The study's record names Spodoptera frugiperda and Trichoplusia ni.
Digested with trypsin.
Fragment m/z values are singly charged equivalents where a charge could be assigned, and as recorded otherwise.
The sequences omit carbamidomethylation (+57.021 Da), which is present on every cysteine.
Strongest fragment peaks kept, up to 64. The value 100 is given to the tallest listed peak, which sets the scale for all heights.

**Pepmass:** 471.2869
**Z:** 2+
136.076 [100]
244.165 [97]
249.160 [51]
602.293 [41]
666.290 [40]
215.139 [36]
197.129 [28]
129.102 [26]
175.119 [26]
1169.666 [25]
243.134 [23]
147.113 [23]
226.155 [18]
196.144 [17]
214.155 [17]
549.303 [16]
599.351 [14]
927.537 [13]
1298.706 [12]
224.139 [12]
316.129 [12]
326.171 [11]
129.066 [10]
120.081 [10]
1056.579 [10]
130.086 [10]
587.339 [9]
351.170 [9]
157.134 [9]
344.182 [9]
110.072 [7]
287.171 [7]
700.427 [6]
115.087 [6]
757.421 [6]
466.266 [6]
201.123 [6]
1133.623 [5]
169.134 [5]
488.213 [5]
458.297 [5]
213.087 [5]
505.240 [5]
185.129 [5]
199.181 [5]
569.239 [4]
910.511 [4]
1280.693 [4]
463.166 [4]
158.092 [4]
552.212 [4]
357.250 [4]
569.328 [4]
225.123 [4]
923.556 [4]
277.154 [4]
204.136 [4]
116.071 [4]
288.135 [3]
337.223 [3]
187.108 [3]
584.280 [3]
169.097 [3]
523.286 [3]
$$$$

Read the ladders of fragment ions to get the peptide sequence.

For the precursor at m/z 471.2869 in charge state 2+, the neutral mass is 940.559 Da.

y-ion ladder, read starting at the C-terminus, from H2O plus a proton (19.018):
y1 147.113: +128.095 = K
y2 244.165: +97.052 = P
y3 357.250: +113.085 = L/I
y4 458.297: +101.047 = T
y5 587.339: +129.042 = E
y6 700.427: +113.088 = L/I
Remainder from the last y ion to MH+: 241.14 = a gap that may be L/I + Q (this step gives no order)

These steps get as far as [241.14]LETLPK, leaving the gaps open. L is written for L/I.

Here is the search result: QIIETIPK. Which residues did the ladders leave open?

QI weighs 241.143, for the gap of 241.14.
Its calculated mass is 940.559 Da, and the precursor gives 940.559.

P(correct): 0.99
Interpreted peaks:
129.102: y1-H2O
130.086: y1-NH3
147.113: y1
214.155: a2
224.139: b2-H2O
225.123: b2-NH3
226.155: y2-H2O
244.165: y2
326.171: internal IET-H2O
337.223: b3-H2O
344.182: internal IET
357.250: y3
458.297: y4
466.266: b4-H2O
569.328: y5-H2O
587.339: y5
700.427: y6